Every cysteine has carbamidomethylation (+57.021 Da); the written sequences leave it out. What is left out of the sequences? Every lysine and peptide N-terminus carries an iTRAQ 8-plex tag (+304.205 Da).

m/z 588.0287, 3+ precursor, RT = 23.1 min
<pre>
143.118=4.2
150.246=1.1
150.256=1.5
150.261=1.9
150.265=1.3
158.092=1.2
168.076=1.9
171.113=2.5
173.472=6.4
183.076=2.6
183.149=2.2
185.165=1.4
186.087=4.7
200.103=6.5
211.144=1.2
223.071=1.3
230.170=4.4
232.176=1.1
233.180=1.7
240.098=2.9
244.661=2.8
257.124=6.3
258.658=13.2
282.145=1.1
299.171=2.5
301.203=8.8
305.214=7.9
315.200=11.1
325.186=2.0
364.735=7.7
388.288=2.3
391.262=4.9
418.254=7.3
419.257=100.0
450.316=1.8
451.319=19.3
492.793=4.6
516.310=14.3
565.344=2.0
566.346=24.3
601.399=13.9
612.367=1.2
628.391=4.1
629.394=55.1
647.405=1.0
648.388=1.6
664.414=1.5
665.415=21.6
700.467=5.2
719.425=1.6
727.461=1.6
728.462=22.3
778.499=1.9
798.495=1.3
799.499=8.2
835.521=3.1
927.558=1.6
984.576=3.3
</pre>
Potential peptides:
  NPLVAQGIVDK | 99%
PTMs: only the fixed ones
Chemical formula: C65[13C]14H136N20[15N]2O22
Monoisotopic mass: 1761.0610 Da
Error: +1.9 ppm
Bonds covered: 10 of 10
Source protein: Dimethyladenosine transferase (DIM1, P41819)
Observed mass: 1761.064 Da
Order not fixed by the main ion series: none
Peak annotations:
b1 419.257
b3 629.394
y2 566.346
b4 728.462
y3 665.415
y1 451.319
b2 516.310
a3 601.399
b5 799.499
whole tag 305.214
AQ internal 200.103
AQG internal 257.124
a4 700.467
a1 391.262
QG internal 186.087
VA-CO internal 143.118
b7 984.576
y5 835.521
VAQ internal 299.171
VA internal 171.113
PL-CO internal 183.149
y4 778.499
b6 927.558
y3-NH3 648.388
b3-NH3 612.367
PL internal 211.144
QG-CO internal 158.092
y3-H2O 647.405

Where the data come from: Sample species: Saccharomyces cerevisiae. Digested with trypsin. Fragmentation type: HCD.